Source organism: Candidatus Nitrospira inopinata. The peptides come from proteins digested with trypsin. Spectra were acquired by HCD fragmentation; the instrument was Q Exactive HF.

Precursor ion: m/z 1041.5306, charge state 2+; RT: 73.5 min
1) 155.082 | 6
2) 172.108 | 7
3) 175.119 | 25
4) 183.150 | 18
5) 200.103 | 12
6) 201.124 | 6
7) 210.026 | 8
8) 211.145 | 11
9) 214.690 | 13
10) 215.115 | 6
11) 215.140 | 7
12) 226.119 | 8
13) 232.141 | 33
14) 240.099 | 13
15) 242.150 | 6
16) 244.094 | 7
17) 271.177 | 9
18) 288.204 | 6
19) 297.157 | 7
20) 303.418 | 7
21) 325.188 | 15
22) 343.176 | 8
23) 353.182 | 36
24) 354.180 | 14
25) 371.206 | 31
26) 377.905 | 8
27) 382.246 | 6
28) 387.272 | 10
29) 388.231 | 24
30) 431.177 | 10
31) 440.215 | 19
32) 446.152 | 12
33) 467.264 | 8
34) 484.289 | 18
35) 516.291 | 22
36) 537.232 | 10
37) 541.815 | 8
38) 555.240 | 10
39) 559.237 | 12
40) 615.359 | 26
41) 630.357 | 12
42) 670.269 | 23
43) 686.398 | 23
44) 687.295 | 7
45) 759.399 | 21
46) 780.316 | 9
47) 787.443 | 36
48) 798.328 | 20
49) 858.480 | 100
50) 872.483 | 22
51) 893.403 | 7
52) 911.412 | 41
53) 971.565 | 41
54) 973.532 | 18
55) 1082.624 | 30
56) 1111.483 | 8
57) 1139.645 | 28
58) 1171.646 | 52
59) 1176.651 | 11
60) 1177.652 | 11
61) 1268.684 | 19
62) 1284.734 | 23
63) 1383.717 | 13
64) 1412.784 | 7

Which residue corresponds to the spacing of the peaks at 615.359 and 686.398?
The residue matching the gap of 71.039 is alanine (A), residue mass 71.037.

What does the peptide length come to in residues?
20 amino acid residues.

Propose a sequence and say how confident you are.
{"[Gln->pyro-Glu]-QQLSDDQLEAIATAVQGVGR": "secure, 99%"}

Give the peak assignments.
mz,ion
175.119,y1 +R
232.141,y2 +G
388.231,y4 +GV
516.291,y5 +Q
615.359,y6 +V
686.398,y7 +A
787.443,y8 +T
858.480,y9 +A
971.565,y10 +I
1171.646,y12 +EA
1284.734,y13 +L
1412.784,y14 +Q
240.099,b2 +[Gln->pyro-Glu]-QQ
353.182,b3 +L
440.215,b4 +S
555.240,b5 +D
670.269,b6 +D
798.328,b7 +Q
911.412,b8 +L
1111.483,b10 +EA
215.115,y2-NH3
371.206,y4-NH3
537.232,b5-H2O
780.316,b7-H2O
893.403,b8-H2O
325.188,a3
201.124,internal LS
242.150,internal QL
244.094,internal DQ
431.177,internal LSDD
446.152,internal SDDQ

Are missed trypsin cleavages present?
No missed sites.

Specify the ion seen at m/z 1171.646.
Ion y12 is the peak at m/z 1171.646: the last 12 residues (EAIATAVQGVGR), charge 1+.

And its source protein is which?
Uncharacterized protein (NITINOP_1484, A0A0S4KVQ9), residues 175 to 194.

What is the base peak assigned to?
You are looking at y9 at m/z 858.480, which corresponds to the last 9 residues (ATAVQGVGR), charge 1+.